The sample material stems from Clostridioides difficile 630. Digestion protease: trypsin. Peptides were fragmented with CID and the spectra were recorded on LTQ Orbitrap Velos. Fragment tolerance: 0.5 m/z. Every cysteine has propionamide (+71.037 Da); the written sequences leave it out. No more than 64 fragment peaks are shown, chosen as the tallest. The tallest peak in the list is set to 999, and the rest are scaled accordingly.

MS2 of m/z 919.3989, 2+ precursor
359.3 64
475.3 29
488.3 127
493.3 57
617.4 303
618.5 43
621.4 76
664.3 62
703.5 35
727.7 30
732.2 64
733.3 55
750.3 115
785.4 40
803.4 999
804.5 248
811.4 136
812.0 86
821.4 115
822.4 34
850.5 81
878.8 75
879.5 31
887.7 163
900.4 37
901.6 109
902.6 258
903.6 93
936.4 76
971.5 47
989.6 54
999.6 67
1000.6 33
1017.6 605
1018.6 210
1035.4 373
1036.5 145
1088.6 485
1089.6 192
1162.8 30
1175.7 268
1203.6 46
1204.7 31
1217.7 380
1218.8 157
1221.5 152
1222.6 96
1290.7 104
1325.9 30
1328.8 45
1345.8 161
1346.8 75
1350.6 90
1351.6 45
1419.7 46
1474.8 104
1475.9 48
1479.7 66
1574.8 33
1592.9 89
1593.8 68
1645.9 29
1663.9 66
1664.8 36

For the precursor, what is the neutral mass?
Computed: 1836.783 Da. Method: (m/z − 1.00728) × 2.

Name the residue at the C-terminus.
That is arginine (R).

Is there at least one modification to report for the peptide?
Yes, list oxidation on M3.

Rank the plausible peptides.
  TDM(+15.99)EQEADVWEEIAR (confidence 99%)

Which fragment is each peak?
359.3 (y(3)); 488.3 (y(4)); 617.4 (y(5)); 803.4 (y(6)); 902.6 (y(7)); 1017.6 (y(8)); 1088.6 (y(9)); 1217.7 (y(10)); 1345.8 (y(11)); 1474.8 (y(12)); 811.4 (y(13)^2); 493.3 (b(4)); 621.4 (b(5)); 750.3 (b(6)); 821.4 (b(7)); 936.4 (b(8)); 1035.4 (b(9)); 1221.5 (b(10)); 1350.6 (b(11)); 1479.7 (b(12)); 1592.9 (b(13)); 1663.9 (b(14)); 785.4 (y(6)-H2O); 999.6 (y(8)-H2O); 1328.8 (y(11)-NH3); 475.3 (b(4)-H2O); 732.2 (b(6)-H2O); 1203.6 (b(10)-H2O); 1574.8 (b(13)-H2O); 618.5 (y(5) 13C); 804.5 (y(6) 13C); 822.4 (b(7) 13C); 903.6 (y(7) 13C); 1018.6 (y(8) 13C); 1036.5 (b(9) 13C); 1089.6 (y(9) 13C); 1204.7 (b(10)-H2O 13C); 1218.8 (y(10) 13C); 1222.6 (b(10) 13C); 1346.8 (y(11) 13C); 1351.6 (b(11) 13C); 1475.9 (y(12) 13C); 1593.8 (b(13) 13C); 1664.8 (b(14) 13C)

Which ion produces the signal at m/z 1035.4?
m/z 1035.4 corresponds to b(9), i.e. the first 9 residues (TDMEQEADV), charge 1+.

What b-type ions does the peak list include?
b4, b5, b6, b7, b8, b9, b10, b11, b12, b13 and b14.

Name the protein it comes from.
Phenylalanine--tRNA ligase beta subunit (pheT, Q189P6), residues 460 to 474.

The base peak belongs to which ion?
m/z 803.4 is y(6): the last 6 residues (WEEIAR), charge 1+.